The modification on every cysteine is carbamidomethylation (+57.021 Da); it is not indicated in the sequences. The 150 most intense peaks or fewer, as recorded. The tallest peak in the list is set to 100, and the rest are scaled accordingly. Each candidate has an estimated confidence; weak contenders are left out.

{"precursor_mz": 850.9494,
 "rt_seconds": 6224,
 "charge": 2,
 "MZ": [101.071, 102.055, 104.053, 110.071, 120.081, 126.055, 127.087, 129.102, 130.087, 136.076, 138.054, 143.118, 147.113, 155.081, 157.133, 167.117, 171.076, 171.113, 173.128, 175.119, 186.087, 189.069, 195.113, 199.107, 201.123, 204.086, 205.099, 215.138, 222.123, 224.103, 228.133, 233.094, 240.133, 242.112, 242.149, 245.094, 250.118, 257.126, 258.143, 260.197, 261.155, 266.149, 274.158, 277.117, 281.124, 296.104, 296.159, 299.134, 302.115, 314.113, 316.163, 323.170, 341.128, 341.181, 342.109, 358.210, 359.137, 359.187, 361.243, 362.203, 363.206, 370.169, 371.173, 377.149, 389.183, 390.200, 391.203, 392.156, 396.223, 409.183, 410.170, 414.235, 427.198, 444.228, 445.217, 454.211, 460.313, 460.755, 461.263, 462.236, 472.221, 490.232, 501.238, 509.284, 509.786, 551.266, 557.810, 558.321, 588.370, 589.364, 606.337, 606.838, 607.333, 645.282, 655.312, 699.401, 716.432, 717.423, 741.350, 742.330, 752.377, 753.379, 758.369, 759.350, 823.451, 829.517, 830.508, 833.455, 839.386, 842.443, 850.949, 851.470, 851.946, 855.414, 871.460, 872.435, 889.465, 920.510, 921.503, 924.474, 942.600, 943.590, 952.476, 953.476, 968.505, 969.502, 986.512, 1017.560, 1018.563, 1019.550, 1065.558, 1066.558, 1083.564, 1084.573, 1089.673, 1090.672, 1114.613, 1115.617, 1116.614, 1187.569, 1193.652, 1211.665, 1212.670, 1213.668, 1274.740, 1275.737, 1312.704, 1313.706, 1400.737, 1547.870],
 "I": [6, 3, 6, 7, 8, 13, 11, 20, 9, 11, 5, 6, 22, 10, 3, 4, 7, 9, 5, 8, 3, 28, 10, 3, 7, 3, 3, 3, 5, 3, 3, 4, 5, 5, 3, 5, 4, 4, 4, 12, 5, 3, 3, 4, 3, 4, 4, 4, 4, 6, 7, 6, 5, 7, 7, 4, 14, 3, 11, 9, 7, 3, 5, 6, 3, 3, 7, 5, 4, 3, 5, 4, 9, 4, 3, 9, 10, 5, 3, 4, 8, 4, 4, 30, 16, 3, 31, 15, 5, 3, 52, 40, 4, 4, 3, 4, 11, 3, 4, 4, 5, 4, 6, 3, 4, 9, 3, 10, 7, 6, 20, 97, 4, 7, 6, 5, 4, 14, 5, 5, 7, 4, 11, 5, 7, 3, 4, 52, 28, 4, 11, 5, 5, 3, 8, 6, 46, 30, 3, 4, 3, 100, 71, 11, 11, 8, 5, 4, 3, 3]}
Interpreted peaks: 102.055 is imm E | 104.053 is imm M | 129.102 is y1-H2O | 130.087 is y1-NH3 | 136.076 is imm Y | 143.118 is internal-GL-CO | 147.113 is y1 | 167.117 is internal-PP-CO | 171.113 is internal-GL | 173.128 is internal-LS-CO | 189.069 is b2 | 195.113 is internal-PP | 199.107 is internal-TP | 201.123 is internal-LS | 240.133 is internal-GLS-H2O | 258.143 is internal-GLS | 260.197 is y2 | 266.149 is internal-PPA | 274.158 is a3 | 296.159 is internal-TPP | 371.173 is b4-H2O | 389.183 is b4 | 460.313 is y4 | 460.755 is y8 2+ | 462.236 is a5 | 472.221 is b5-H2O | 490.232 is b5 | 509.284 is y9 2+ | 509.786 is y9 2+ iso1 | 557.810 is y10 2+ | 606.337 is y11 2+ | 606.838 is y11 2+ iso1 | 645.282 is internal-PPAYES | 655.312 is internal-PPPAYE | 823.451 is y7 | 842.443 is precursor-NH3 2+ | 850.949 is precursor 2+ | 920.510 is y8 | 1017.560 is y9 | 1018.563 is y9 iso1 | 1114.613 is y10 | 1115.617 is y10 iso1 | 1116.614 is y10 iso2 | 1193.652 is y11-H2O | 1211.665 is y11 | 1212.670 is y11 iso1 | 1213.668 is y11 iso2 | 1312.704 is y12 | 1313.706 is y12 iso1
Peptide: MGLSTPPPPAYESIIK
Probability: 0.99
Mods: none; Molecular formula: C78H125N17O23S; Error: -0.7 ppm; Matched intensity: 54%; Backbone bonds with an ion: 10 of 15; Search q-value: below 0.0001; Protein: Myc target protein 1 (Myct1, Q8R411); Protein's organism: Mus musculus; Precursor neutral mass: 1699.884 Da; Order not fixed by the main ion series: M1-G2, L3-S4, A10-E12, S13-I14
Looks chimeric with: GPSGQGQFLIQQVTLK, 2+, precursor 850.97. Ions: 155.081 is b2 | 242.112 is b3 | 299.134 is b4 | 361.243 is y3 | 588.370 is y5 | 716.432 is y6 | 829.517 is y7 | 942.600 is y8 | 1274.740 is y11

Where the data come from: Sample species: Mus musculus. Digest: trypsin.